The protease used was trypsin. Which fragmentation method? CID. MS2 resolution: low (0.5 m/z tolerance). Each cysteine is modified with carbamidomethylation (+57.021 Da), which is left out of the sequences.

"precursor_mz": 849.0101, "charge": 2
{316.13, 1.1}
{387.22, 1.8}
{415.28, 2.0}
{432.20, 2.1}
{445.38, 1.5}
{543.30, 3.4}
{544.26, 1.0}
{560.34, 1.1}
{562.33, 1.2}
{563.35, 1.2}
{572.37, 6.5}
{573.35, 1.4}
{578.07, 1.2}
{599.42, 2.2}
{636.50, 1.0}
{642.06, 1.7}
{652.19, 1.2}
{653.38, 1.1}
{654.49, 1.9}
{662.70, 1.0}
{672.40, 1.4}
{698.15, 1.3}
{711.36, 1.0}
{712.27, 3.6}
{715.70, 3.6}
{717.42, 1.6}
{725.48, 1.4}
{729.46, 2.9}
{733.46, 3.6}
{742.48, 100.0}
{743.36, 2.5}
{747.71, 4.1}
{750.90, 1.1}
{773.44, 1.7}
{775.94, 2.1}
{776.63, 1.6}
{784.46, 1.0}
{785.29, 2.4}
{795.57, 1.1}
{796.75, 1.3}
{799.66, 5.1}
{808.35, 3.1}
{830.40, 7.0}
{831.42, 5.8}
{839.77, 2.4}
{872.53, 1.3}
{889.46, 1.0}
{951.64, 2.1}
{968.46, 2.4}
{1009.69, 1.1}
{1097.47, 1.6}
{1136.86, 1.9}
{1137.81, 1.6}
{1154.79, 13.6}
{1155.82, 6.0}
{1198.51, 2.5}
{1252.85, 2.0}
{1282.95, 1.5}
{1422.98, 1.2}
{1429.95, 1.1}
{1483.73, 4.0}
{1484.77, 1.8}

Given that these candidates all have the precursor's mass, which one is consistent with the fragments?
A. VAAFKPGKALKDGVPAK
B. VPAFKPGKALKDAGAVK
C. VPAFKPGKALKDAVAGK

C (VPAFKPGKALKDAVAGK).

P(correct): 0.99
Peak identities: b4+ at 415.28, y14++ at 715.70, b15++ at 747.71, b16++ at 775.94, y16++ at 799.66, b8-NH3+ at 808.35, y12+ at 1154.79, y12+ isotope at 1155.82